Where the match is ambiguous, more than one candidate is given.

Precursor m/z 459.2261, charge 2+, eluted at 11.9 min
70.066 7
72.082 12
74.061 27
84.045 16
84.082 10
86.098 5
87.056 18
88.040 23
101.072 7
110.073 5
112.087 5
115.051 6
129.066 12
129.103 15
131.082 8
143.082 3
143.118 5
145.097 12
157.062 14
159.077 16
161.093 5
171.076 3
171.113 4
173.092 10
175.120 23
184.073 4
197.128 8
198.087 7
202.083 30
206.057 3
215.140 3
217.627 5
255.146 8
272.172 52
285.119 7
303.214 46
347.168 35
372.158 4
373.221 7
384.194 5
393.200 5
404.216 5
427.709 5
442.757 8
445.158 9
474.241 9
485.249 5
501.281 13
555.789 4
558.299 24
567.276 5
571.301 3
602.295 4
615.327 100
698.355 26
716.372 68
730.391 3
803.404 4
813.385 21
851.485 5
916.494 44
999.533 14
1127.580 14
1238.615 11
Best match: NSTGGQTPR (prob. 0.99)
Modifications: none; Error: +1.5 ppm; Matched intensity: 53%; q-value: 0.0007; From protein: Protein IWS1 homolog (IWS1, Q96ST2); Residues: 719-727; Protein's organism: Homo sapiens; Precursor neutral mass: 916.438 Da; Order not fixed by the main ion series: none
Fragment matches:
70.066 7 P immonium
72.082 12 ?
74.061 27 T immonium
84.045 16 Q-NH3 immonium
84.082 10 ?
86.098 5 ?
87.056 18 a1
88.040 23 ?
101.072 7 Q immonium
110.073 5 ?
112.087 5 R-NH3 immonium
115.051 6 int(GG)
129.066 12 ?
129.103 15 ?
131.082 8 int(TG-CO)
143.082 3 ?
143.118 5 ?
145.097 12 ?
157.062 14 ?
159.077 16 int(TG)
161.093 5 ?
171.076 3 ?
171.113 4 ?
173.092 10 ?
175.120 23 y1
184.073 4 b2-H2O
197.128 8 ?
198.087 7 ?
202.083 30 b2
206.057 3 ?
215.140 3 ?
217.627 5 ?
255.146 8 y2-NH3
272.172 52 y2
285.119 7 b3-H2O
303.214 46 ?
347.168 35 ?
372.158 4 ?
373.221 7 y3
384.194 5 ?
393.200 5 y8-H2O^2+
404.216 5 ?
427.709 5 ?
442.757 8 ?
445.158 9 ?
474.241 9 ?
485.249 5 ?
501.281 13 y4
555.789 4 ?
558.299 24 y5
567.276 5 ?
571.301 3 ?
602.295 4 ?
615.327 100 y6
698.355 26 y7-H2O
716.372 68 y7
730.391 3 ?
803.404 4 y8
813.385 21 ?
851.485 5 ?
916.494 44 ?
999.533 14 ?
1127.580 14 ?
1238.615 11 ?

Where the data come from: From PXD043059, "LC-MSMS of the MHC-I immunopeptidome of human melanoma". The sample was taken from Homo sapiens. Recorded for this sample: extract: MHC class I immunoprecipitated peptides. The spectra come from peptides that were not subjected to protease digestion. Source instrument: orbitrap.